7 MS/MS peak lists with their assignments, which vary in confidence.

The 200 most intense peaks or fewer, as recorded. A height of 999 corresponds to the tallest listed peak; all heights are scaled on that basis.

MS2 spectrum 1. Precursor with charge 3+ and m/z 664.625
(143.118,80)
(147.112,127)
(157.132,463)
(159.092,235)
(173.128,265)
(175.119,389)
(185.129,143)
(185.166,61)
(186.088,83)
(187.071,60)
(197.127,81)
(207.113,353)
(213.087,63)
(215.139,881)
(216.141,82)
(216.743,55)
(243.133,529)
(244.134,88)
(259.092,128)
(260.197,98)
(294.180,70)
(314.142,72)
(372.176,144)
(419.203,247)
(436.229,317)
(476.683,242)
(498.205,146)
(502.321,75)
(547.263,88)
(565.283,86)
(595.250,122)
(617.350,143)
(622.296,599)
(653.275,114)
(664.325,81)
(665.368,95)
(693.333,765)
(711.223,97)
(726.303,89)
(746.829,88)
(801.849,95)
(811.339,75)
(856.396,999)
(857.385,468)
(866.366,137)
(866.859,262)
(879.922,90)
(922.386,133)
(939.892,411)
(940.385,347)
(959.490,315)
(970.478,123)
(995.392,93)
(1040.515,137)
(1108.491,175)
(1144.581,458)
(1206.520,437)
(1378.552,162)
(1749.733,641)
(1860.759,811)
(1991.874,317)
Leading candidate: IEEELGDQAIYAGENFR and a calcium ion in place of two protons (+37.947 Da), position not fixed by the fragments
Match probability: 0.90
Organism: Verticillium dahliae; Observed mass: 1990.853 Da
Annotated peaks: 157.132 -> internal-AI-CO | 175.119 -> y1 | 185.129 -> internal-AI | 187.071 -> internal-GE | 215.139 -> a2 | 216.141 -> a2+i | 243.133 -> b2 | 244.134 -> b2+i | 259.092 -> internal-EE | 372.176 -> b3 | 419.203 -> y3-NH3 | 436.229 -> y3 | 547.263 -> y4-H2O | 622.296 -> y5 | 693.333 -> y6 | 801.849 -> y14-H2O^2 | 856.396 -> y7 | 866.366 -> y15-H2O^2 | 866.859 -> y15-NH3^2 | 939.892 -> y16^2 | 1040.515 -> y9 | 1378.552 -> y12 | 1749.733 -> y15 | 1860.759 -> y16-H2O | 1991.874 -> p

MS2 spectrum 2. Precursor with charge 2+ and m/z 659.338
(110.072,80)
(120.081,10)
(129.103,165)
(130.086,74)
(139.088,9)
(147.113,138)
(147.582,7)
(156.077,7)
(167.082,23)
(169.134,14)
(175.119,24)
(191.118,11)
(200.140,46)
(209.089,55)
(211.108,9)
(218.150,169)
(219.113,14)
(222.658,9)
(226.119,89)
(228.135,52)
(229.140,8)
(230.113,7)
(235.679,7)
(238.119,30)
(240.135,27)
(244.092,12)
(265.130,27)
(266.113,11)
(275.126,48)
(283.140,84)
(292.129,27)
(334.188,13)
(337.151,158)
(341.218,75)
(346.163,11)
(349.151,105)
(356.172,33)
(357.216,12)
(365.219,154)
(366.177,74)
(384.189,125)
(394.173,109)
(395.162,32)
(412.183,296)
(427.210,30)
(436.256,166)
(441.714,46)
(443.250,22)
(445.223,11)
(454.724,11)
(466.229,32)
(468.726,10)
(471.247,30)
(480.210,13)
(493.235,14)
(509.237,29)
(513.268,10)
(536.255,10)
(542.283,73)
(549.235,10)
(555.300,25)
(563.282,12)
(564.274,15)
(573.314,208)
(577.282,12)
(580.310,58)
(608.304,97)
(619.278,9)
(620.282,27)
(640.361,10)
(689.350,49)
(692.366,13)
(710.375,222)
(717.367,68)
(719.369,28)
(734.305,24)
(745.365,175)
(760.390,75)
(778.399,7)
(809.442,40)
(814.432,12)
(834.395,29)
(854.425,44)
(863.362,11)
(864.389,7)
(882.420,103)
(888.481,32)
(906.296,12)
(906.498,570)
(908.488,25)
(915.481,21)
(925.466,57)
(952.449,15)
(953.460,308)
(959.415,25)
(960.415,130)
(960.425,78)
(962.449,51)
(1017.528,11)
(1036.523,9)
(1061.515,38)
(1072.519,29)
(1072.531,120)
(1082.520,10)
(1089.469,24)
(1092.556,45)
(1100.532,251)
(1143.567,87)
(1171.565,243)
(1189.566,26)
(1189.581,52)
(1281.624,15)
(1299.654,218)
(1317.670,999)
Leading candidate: KN[-17.0265]GEPVHHAFAK
Match probability: 0.75
Observed mass: 1316.661 Da
Annotated peaks: 110.072 -> imm H | 120.081 -> imm F | 129.103 -> y1-H2O | 130.086 -> y1-NH3 | 147.113 -> y1 | 191.118 -> internal-AF-CO | 200.140 -> y2-H2O | 209.089 -> b2-NH3 | 218.150 -> y2 | 219.113 -> internal-AF | 226.119 -> b2 | 265.130 -> b3-H2O | 266.113 -> b3-NH3 | 275.126 -> internal-HH | 283.140 -> b3 | 334.188 -> internal-PVH | 346.163 -> internal-HHA | 356.172 -> internal-HAF | 365.219 -> y3 | 384.189 -> a4 | 394.173 -> b4-H2O | 412.183 -> b4 | 427.210 -> internal-HAFA | 436.256 -> y4 | 441.714 -> b8^2 | 468.726 -> b9-NH3^2 | 471.247 -> internal-PVHH | 493.235 -> internal-HHAF | 509.237 -> b5 | 542.283 -> internal-PVHHA | 573.314 -> y5 | 577.282 -> b11-H2O^2 | 580.310 -> a6 | 608.304 -> b6 | 689.350 -> internal-PVHHAF | 710.375 -> y6 | 717.367 -> a7 | 745.365 -> b7 | 809.442 -> y7 | 854.425 -> a8 | 882.420 -> b8 | 906.498 -> y8 | 925.466 -> a9 | 953.460 -> b9 | 1017.528 -> y9-H2O | 1072.531 -> a10 | 1082.520 -> b10-H2O | 1092.556 -> y10 | 1100.532 -> b10 | 1143.567 -> a11 | 1171.565 -> b11 | 1189.581 -> y11 | 1317.670 -> p

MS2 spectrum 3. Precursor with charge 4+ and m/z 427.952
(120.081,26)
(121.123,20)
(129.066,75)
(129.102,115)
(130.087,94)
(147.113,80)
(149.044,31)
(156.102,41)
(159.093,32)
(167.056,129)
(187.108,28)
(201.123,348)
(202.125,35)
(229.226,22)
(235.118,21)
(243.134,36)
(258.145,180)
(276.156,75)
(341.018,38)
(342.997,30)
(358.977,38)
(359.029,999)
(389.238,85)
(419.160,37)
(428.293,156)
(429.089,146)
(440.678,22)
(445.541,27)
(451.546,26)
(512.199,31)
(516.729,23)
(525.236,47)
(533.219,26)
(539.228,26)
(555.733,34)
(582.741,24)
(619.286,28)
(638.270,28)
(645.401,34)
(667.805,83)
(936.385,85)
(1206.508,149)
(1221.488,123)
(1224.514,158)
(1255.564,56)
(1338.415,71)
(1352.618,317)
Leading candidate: GADIPSEQWAQVIEK with a calcium ion in place of two protons (+37.947 Da) (unlocalised)
Match probability: 0.90
Organism: Verticillium dahliae; Observed mass: 1707.779 Da
Annotated peaks: 129.066 -> b2 | 129.102 -> y1-H2O | 130.087 -> y1-NH3 | 147.113 -> y1 | 159.093 -> imm W | 258.145 -> y2-H2O | 276.156 -> y2 | 389.238 -> y3 | 619.286 -> y10-H2O^2 | 667.805 -> y11-H2O^2 | 1221.488 -> b11 | 1255.564 -> y10 | 1352.618 -> y11

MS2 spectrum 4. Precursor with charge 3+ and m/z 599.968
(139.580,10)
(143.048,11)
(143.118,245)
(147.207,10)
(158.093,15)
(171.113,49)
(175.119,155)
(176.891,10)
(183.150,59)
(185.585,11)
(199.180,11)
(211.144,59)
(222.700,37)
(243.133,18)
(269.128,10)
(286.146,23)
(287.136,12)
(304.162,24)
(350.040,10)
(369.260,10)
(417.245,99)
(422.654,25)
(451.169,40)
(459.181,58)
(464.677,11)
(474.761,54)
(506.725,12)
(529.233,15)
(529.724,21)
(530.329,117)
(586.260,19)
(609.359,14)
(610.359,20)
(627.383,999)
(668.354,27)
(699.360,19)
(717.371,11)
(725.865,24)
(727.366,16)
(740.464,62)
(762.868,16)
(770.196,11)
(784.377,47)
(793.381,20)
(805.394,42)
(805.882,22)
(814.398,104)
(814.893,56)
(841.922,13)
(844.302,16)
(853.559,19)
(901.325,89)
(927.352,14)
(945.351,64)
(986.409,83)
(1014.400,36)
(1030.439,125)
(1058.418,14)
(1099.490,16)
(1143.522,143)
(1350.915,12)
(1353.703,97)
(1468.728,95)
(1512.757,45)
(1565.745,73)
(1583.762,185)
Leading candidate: AVDDYIETLIPLLER + a calcium ion in place of two protons (+37.947 Da) (site open)
Match probability: 0.90
Observed mass: 1796.882 Da
Annotated peaks: 143.118 -> a2 | 158.093 -> y1-NH3 | 171.113 -> b2 | 175.119 -> y1 | 183.150 -> internal-IP-CO | 211.144 -> internal-IP | 243.133 -> internal-LE | 287.136 -> y2-NH3 | 304.162 -> y2 | 417.245 -> y3 | 530.329 -> y4 | 610.359 -> y5-NH3 | 627.383 -> y5 | 740.464 -> y6 | 805.394 -> y13-H2O^2 | 805.882 -> y13-NH3^2 | 814.398 -> y13^2 | 814.893 -> y13^2+i | 844.302 -> b7 | 853.559 -> y7 | 945.351 -> b8 | 1512.757 -> y12

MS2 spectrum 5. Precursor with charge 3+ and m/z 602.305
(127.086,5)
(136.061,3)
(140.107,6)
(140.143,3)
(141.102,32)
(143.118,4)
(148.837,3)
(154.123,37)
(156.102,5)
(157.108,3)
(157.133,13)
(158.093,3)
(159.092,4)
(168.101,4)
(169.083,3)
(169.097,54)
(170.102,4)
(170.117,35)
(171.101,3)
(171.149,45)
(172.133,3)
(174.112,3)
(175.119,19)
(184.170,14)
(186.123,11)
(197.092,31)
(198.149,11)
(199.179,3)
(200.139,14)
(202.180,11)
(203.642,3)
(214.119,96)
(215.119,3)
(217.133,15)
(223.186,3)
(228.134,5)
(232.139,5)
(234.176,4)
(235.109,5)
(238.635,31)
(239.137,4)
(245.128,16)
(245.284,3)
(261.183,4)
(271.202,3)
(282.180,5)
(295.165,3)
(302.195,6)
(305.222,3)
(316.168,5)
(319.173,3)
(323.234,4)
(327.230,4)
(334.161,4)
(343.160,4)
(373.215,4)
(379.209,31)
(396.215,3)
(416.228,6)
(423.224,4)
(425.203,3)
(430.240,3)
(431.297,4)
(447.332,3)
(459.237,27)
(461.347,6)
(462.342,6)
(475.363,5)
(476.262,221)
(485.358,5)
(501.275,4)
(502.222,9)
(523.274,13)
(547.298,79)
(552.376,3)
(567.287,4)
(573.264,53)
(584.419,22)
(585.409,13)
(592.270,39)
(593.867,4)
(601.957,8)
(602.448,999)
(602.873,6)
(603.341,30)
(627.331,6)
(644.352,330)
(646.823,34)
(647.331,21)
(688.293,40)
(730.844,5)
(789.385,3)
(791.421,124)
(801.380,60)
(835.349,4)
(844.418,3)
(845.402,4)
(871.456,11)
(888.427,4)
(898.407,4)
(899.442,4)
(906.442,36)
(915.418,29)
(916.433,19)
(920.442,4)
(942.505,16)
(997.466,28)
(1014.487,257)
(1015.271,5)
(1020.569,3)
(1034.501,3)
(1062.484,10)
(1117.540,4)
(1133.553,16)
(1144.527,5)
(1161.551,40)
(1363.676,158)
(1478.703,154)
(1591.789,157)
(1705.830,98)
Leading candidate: unknown
Observed mass: 1803.893 Da

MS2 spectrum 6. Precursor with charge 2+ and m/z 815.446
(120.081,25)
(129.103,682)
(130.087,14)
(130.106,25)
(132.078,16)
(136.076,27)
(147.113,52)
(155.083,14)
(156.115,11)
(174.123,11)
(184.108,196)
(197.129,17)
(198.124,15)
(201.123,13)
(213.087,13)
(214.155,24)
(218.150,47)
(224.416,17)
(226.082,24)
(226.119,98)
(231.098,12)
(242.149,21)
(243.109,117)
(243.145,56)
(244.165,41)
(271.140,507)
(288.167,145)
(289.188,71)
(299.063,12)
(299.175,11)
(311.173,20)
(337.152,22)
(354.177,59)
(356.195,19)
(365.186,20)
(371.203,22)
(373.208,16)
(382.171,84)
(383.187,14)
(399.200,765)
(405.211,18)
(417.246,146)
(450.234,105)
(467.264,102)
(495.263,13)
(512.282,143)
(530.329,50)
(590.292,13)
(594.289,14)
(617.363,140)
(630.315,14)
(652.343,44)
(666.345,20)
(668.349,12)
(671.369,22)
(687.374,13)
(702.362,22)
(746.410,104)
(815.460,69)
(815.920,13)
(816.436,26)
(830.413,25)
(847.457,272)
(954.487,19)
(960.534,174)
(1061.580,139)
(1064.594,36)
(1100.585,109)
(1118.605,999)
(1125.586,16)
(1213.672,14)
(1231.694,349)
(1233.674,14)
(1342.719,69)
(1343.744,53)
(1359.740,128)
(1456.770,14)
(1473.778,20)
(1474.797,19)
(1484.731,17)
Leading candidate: [+57.0215]-VNQIGTLTESIQAAK
Match probability: 0.75
Observed mass: 1628.877 Da
Annotated peaks: 129.103 -> a1 | 130.087 -> y1-NH3 | 130.106 -> a1+i | 147.113 -> y1 | 201.123 -> y2-NH3 | 213.087 -> internal-TE-H2O | 214.155 -> internal-QI-CO | 218.150 -> y2 | 231.098 -> internal-TE | 242.149 -> internal-QI | 243.109 -> internal-NQ | 243.145 -> a2 | 271.140 -> b2 | 289.188 -> y3 | 356.195 -> internal-NQI | 371.203 -> a3 | 373.208 -> internal-GTLT | 382.171 -> b3-NH3 | 399.200 -> b3 | 417.246 -> y4 | 495.263 -> b4-NH3 | 512.282 -> b4 | 530.329 -> y5 | 617.363 -> y6 | 652.343 -> b6-H2O | 671.369 -> y13-H2O^2 | 746.410 -> y7 | 847.457 -> y8 | 960.534 -> y9 | 1061.580 -> y10 | 1100.585 -> y11-H2O | 1118.605 -> y11 | 1213.672 -> y12-H2O | 1231.694 -> y12 | 1342.719 -> y13-NH3 | 1359.740 -> y13 | 1456.770 -> y14-NH3 | 1473.778 -> y14

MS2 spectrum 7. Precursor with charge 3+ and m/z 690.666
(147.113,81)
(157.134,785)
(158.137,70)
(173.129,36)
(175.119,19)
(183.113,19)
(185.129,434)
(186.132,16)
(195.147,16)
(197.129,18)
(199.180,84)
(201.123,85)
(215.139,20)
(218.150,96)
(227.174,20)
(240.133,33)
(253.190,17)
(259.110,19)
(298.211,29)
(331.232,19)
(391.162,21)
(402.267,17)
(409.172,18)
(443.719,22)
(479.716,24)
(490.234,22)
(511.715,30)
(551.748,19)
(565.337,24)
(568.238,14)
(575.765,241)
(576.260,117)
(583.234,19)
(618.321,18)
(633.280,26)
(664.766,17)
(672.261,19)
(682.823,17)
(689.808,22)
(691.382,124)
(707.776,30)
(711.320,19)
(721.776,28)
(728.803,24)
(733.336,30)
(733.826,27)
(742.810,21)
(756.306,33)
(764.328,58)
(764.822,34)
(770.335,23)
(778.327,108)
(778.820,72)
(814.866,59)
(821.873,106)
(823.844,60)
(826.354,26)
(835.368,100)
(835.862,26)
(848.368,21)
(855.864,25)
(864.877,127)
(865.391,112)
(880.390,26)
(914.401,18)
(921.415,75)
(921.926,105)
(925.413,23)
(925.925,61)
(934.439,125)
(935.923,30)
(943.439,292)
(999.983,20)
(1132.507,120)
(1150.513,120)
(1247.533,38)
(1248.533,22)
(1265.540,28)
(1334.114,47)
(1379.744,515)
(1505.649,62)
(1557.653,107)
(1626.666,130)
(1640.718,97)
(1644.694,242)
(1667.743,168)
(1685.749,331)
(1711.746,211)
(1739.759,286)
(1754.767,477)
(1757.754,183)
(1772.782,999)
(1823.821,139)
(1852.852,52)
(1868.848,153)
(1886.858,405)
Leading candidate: unknown
Observed mass: 2068.976 Da

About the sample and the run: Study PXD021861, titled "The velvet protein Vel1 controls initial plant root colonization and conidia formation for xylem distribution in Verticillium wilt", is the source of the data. The analysed material came from Verticillium dahliae JR2. Mycelium grown 72 h in potato dextrose medium; lysate GFP-Trap pull-down, glycine elution, chloroform-methanol precipitation, RapiGest, trypsin digestion, StageTip cleanup; nanoLC on PepMap C18 50 cm column, Q Exactive HF, HCD, label-free quantification. Cleavage enzyme: trypsin. These spectra were measured on Q Exactive HF. Fragments with a clear isotope pattern were recalculated as singly charged ions.